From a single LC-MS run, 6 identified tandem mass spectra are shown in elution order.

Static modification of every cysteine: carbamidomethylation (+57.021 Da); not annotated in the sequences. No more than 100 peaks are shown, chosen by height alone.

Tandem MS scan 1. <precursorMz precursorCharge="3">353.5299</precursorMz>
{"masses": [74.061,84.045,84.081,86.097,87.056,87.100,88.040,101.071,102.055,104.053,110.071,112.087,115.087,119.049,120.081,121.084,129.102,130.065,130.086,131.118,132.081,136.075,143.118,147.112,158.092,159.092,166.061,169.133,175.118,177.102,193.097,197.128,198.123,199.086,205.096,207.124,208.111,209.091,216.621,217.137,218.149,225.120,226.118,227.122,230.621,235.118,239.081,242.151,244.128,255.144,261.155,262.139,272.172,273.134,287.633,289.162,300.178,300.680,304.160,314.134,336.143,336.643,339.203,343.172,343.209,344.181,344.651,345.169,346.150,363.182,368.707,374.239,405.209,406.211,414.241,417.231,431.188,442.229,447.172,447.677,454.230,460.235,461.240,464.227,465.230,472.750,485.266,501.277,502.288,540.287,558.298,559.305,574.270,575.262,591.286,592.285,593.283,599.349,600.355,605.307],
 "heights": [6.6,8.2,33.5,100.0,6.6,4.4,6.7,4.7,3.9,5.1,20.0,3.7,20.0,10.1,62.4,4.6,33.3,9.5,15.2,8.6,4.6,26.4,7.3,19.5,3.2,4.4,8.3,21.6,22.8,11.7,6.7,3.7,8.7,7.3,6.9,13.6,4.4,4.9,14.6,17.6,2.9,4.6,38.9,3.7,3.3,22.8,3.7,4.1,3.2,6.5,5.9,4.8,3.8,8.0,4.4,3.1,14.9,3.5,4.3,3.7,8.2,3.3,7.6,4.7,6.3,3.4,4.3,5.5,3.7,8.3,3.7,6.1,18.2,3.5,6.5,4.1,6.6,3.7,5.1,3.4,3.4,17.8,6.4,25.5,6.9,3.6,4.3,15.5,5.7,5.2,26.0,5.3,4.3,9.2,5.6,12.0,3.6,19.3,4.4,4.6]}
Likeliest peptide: PQPHPQLNK (90%)
Peak identities: {"86.097": "immonium L/I", "226.118": "b2", "84.081": "immonium K-17", "129.102": "y1-18", "110.071": "immonium H", "147.112": "y1", "599.349": "y5", "460.235": "b4", "130.086": "y1-17", "300.178": "y5(2+)", "198.123": "a2", "84.045": "immonium Q-17", "339.203": "internal-PQL", "74.061": "y1(2+)", "87.056": "immonium N", "461.240": "b4 M+1", "374.239": "y3", "261.155": "y2", "209.091": "b2-17", "343.172": "b6(2+)", "101.071": "immonium Q", "87.100": "immonium L/I M+1", "208.111": "b2-18", "600.355": "y5 M+1", "485.266": "y4-17", "417.231": "y7(2+)", "368.707": "y6(2+)", "227.122": "b2 M+1", "472.750": "y8-17(2+)", "300.680": "y5(2+) M+1", "230.621": "b4(2+)", "244.128": "y2-17"}

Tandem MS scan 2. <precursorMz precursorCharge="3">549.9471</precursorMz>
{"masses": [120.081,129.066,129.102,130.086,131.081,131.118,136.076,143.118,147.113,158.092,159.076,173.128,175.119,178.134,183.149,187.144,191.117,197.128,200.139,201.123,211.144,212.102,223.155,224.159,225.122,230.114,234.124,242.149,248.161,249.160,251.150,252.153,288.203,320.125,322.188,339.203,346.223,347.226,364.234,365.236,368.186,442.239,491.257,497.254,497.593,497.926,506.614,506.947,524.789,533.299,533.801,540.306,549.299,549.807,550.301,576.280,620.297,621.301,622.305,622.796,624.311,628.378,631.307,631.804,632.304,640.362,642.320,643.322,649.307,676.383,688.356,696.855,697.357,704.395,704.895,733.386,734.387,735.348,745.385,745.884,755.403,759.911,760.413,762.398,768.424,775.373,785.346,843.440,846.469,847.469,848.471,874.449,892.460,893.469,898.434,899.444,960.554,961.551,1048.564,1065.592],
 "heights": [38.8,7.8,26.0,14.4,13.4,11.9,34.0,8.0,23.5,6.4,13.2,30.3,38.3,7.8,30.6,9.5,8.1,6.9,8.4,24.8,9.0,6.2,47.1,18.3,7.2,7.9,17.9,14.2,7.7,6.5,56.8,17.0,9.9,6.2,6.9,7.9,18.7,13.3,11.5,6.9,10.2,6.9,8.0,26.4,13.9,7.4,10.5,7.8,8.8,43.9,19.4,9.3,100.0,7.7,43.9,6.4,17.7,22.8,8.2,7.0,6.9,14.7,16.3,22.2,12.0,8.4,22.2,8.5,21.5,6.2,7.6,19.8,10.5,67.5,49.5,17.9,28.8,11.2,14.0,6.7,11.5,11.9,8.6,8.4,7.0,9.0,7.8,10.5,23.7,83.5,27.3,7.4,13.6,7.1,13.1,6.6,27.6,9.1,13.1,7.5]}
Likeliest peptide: ASPLQCVHIAEGHTK (99%)
Peak identities: {"497.254": "y13(3+)", "129.102": "y1-18", "147.113": "y1", "631.804": "y11-17(2+)", "642.320": "y6", "696.855": "y12(2+)", "631.307": "y11-18(2+)", "130.086": "y1-17", "745.385": "y13(2+)", "497.593": "y13(3+) M+1", "892.460": "y8", "131.081": "a2", "159.076": "b2", "632.304": "y11-17(2+) M+1", "755.403": "y7", "697.357": "y12(2+) M+1", "643.322": "y6 M+1", "248.161": "y2", "874.449": "y8-18", "497.926": "y13(3+) M+2", "893.469": "y8 M+1", "442.239": "y4", "624.311": "y6-18", "745.884": "y13(2+) M+1", "576.280": "y10(2+)"}
Further peaks fit a co-eluting peptide: HLIIGVSSDR, 2+, precursor 548.81. Ions: y1 175.119, b2 251.150, b3 364.234, y6 620.297, y7 733.386, y8 846.469

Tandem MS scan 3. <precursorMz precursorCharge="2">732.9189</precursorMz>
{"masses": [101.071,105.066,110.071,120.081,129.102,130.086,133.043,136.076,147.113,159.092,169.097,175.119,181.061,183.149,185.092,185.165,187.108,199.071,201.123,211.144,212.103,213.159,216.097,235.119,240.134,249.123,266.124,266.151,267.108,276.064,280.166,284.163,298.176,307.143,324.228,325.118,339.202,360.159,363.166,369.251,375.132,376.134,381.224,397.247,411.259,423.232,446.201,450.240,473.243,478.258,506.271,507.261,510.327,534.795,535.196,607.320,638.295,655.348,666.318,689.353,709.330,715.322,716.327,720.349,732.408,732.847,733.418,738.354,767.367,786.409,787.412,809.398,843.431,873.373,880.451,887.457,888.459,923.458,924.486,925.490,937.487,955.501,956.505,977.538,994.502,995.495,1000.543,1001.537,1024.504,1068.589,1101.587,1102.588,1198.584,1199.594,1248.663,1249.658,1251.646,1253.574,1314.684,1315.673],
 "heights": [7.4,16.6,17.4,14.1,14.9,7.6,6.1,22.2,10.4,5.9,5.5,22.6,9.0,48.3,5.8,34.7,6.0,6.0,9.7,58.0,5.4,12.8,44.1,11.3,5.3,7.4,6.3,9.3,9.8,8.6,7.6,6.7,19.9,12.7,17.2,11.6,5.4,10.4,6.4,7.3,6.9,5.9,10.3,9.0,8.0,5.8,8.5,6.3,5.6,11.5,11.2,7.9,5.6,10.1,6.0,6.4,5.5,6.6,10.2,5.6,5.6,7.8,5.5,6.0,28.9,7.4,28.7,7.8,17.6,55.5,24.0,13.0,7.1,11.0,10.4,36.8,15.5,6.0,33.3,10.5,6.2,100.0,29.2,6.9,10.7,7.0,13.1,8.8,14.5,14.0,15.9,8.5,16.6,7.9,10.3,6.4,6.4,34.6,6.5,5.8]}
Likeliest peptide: VSPLLPATHVTMAK (99%)
Peak identities: {"955.501": "y9", "956.505": "y9 M+1", "298.176": "internal-SPL", "110.071": "immonium H", "324.228": "internal-PLL", "129.102": "y1-18", "1068.589": "y10", "478.258": "y9(2+)", "506.271": "internal-PATHV", "147.113": "y1", "534.795": "y10(2+)", "201.123": "y2-17", "266.151": "b3-18", "397.247": "b4", "411.259": "internal-SPLL", "130.086": "y1-17", "280.166": "internal-SPL-18", "369.251": "a4", "284.163": "b3", "607.320": "internal-PATHVT", "450.240": "y4", "937.487": "y9-18", "187.108": "b2", "510.327": "b5", "169.097": "b2-18"}
Further peaks fit a co-eluting peptide: SQFTITPGSEQIR, 2+, precursor 732.38. Ions: y1 175.119, b2 216.097, b3 363.166, y6 689.353, y7 786.409, y8 887.457, y9 1000.543, y10 1101.587, y11 1248.663

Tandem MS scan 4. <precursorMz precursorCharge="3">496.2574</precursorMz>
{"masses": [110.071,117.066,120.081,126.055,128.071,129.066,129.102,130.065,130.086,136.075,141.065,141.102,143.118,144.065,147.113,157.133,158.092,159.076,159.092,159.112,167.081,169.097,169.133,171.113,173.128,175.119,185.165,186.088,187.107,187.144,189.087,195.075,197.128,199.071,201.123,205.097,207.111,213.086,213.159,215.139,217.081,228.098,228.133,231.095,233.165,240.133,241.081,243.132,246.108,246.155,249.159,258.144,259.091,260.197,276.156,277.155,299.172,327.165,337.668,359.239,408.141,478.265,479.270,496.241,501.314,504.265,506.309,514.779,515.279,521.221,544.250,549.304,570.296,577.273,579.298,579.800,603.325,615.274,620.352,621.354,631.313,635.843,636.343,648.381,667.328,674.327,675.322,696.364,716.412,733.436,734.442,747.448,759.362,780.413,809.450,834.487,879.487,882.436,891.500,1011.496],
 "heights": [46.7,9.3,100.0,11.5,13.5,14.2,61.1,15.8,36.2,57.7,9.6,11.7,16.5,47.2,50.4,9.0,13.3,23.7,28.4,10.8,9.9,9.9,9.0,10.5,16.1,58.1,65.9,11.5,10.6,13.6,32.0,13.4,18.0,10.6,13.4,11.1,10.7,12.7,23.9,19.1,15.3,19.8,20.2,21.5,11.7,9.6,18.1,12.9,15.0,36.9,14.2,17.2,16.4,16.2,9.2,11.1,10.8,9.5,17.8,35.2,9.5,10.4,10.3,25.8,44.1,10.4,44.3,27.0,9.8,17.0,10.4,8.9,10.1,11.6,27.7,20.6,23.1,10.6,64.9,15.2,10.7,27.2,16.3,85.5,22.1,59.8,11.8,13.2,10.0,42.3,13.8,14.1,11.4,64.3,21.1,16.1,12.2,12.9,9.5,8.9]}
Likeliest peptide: DTLELRPAEWEK (90%)
Peak identities: {"129.102": "y1-18", "147.113": "y1", "130.086": "y1-17", "189.087": "a2", "159.092": "immonium W", "579.298": "y9(2+)", "635.843": "y10(2+)", "514.779": "y8(2+)", "579.800": "y9(2+) M+1", "258.144": "y2-18", "636.343": "y10(2+) M+1", "217.081": "b2", "759.362": "y6", "199.071": "b2-18", "504.265": "b9-18(2+)", "570.296": "y9-18(2+)", "515.279": "y8(2+) M+1", "276.156": "y2"}

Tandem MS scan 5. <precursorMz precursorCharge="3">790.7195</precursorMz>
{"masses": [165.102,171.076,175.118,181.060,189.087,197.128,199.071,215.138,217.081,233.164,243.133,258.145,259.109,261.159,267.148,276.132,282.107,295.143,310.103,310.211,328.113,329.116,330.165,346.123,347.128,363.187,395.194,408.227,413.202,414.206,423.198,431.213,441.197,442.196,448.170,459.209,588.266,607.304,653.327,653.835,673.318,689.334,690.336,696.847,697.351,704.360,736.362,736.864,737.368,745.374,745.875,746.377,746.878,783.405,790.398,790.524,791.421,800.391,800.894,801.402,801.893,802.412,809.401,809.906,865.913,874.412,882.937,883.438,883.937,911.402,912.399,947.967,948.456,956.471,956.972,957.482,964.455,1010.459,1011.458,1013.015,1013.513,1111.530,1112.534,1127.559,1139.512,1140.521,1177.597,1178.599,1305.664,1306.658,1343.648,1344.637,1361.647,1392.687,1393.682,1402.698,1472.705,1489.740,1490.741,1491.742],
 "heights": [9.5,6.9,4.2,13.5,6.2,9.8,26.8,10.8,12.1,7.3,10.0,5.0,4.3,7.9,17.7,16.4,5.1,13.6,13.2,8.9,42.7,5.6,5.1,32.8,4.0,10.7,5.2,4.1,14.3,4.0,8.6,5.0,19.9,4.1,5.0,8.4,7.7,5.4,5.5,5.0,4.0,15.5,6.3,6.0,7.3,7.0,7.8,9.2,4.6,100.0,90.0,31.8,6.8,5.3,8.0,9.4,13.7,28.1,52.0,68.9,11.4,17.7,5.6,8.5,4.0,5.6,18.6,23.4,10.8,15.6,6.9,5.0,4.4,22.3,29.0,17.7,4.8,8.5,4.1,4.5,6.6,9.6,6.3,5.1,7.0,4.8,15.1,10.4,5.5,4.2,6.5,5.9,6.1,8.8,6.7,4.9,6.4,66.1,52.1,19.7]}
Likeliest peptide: ESEIFFQPSQGYRPPPFSEK (99%)
Peak identities: {"745.374": "y13(2+)", "745.875": "y13(2+) M+1", "801.402": "y14-17(2+) M+1", "1489.740": "y13", "1490.741": "y13 M+1", "800.894": "y14-17(2+)", "328.113": "b3-18", "346.123": "b3", "746.377": "y13(2+) M+2", "956.972": "y16(2+) M+1", "800.391": "y14-18(2+)", "199.071": "b2-18", "883.438": "y15(2+) M+1", "956.471": "y16(2+)", "441.197": "b4-18", "1491.742": "y13 M+2", "882.937": "y15(2+)", "267.148": "internal-FF-28", "276.132": "internal-FQ", "689.334": "internal-PSQGYR", "1177.597": "y10", "295.143": "internal-FF", "217.081": "b2", "215.138": "internal-EI-28", "883.937": "y15(2+) M+2", "363.187": "y3", "1178.599": "y10 M+1", "243.133": "internal-EI", "736.864": "y13-17(2+)", "1392.687": "y12", "809.906": "y14(2+) M+1", "459.209": "b4", "261.159": "internal-IF", "736.362": "y13-18(2+)", "588.266": "b5-18", "697.351": "y12(2+) M+1", "233.164": "internal-IF-28", "704.360": "y6", "746.878": "y13(2+) M+3", "1393.682": "y12 M+1", "1013.513": "y17(2+) M+1", "1472.705": "y13-17", "690.336": "internal-PSQGYR M+1", "189.087": "a2", "696.847": "y12(2+)", "809.401": "y14(2+)", "329.116": "b3-18 M+1", "1305.664": "y11", "653.327": "y11(2+)", "607.304": "y5", "783.405": "y7-18", "330.165": "internal-SEI", "258.145": "y2-18", "431.213": "a4", "737.368": "y13-17(2+) M+1", "1013.015": "y17(2+)", "1306.658": "y11 M+1", "408.227": "internal-IFF", "347.128": "b3 M+1"}

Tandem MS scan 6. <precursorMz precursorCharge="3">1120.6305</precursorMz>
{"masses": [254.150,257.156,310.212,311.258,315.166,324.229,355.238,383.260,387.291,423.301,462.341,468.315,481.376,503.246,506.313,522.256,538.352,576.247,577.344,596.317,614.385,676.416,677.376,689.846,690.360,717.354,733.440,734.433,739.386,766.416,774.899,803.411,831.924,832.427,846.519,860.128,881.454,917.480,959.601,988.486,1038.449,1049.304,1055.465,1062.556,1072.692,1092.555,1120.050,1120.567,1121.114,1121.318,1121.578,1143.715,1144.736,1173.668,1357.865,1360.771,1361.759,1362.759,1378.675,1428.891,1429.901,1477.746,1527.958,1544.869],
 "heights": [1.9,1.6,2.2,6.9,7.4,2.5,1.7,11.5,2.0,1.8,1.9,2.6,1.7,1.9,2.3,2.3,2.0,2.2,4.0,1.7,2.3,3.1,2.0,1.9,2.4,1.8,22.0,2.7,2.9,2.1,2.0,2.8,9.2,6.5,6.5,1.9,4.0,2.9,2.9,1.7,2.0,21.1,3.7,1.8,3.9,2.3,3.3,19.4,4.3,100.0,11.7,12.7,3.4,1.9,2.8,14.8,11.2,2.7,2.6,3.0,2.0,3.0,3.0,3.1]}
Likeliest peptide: GPWPCENLTPLLVAGGVAVATIALILGVAFLAR (90%)
Peak identities: {"733.440": "y7", "1143.715": "y11", "846.519": "y8", "577.344": "y5", "1072.692": "y10", "1055.465": "b9", "676.416": "y6", "1477.746": "b13", "1527.958": "y15", "1428.891": "y14", "959.601": "y9", "1357.865": "y13", "1378.675": "b12", "324.229": "internal-PLL", "506.313": "y4", "1429.901": "y14 M+1", "1038.449": "b9-17"}

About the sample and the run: The origin of the sample is Mus musculus. The digesting enzyme was trypsin. Spectra from Q Exactive Plus, fragmentation method HCD.